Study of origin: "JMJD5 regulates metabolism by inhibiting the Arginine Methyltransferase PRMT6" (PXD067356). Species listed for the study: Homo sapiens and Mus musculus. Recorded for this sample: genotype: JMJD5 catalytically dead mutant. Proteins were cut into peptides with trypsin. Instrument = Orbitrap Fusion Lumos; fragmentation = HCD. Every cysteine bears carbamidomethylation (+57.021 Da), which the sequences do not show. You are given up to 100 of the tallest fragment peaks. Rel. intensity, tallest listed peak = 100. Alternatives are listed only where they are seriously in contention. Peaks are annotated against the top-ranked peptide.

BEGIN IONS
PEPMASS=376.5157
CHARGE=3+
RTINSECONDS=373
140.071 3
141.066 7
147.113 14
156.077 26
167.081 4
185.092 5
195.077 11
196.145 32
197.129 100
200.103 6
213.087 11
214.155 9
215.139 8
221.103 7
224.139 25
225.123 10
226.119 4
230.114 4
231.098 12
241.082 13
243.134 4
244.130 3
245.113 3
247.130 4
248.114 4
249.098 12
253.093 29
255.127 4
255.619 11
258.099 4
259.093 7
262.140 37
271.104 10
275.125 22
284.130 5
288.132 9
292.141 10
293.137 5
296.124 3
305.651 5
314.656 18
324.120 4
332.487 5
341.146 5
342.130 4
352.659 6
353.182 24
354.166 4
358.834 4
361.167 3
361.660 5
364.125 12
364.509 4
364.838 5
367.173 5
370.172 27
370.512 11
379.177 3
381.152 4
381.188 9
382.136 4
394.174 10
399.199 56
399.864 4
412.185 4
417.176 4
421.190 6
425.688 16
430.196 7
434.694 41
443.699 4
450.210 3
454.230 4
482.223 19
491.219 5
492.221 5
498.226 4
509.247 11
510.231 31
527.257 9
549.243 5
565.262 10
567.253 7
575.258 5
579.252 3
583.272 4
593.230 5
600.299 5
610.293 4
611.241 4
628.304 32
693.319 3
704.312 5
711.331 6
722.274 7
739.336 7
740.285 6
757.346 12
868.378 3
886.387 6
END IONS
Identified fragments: 147.113 (y1) | 200.103 (y3^2) | 213.087 (int. ET-H2O) | 214.155 (a2) | 215.139 (int. LE-CO) | 224.139 (b2-H2O) | 225.123 (b2-NH3) | 230.114 (int. TQ) | 231.098 (int. ET) | 241.082 (int. EE-H2O) | 243.134 (int. LE) | 244.130 (y2-H2O) | 245.113 (y2-NH3) | 253.093 (int. HD) | 255.127 (y4-H2O^2) | 255.619 (y4-NH3^2) | 259.093 (int. EE) | 262.140 (y2) | 305.651 (y5-H2O^2) | 314.656 (y5^2) | 353.182 (b3-H2O) | 354.166 (b3-NH3) | 367.173 (int. TQH) | 370.172 (y6-H2O^2) | 370.512 (precursor-H2O^3) | 379.177 (y6^2) | 381.152 (int. QHD) | 381.188 (y3-H2O) | 399.199 (y3) | 434.694 (y7-H2O^2) | 443.699 (y7^2) | 482.223 (b4-H2O) | 491.219 (b8^2) | 509.247 (y4-H2O) | 510.231 (y4-NH3) | 527.257 (y4) | 583.272 (b5-H2O) | 610.293 (y5-H2O) | 628.304 (y5) | 711.331 (b6-H2O) | 739.336 (y6-H2O) | 757.346 (y6) | 868.378 (y7-H2O) | 886.387 (y7)
Candidates, best first:
1. QLEETQHDK: firm, 99%
Mods: none; Cleavages seen: 7 of 8; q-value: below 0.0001; Observed mass: 1126.525 Da; Order not fixed by the main ion series: Q1-L2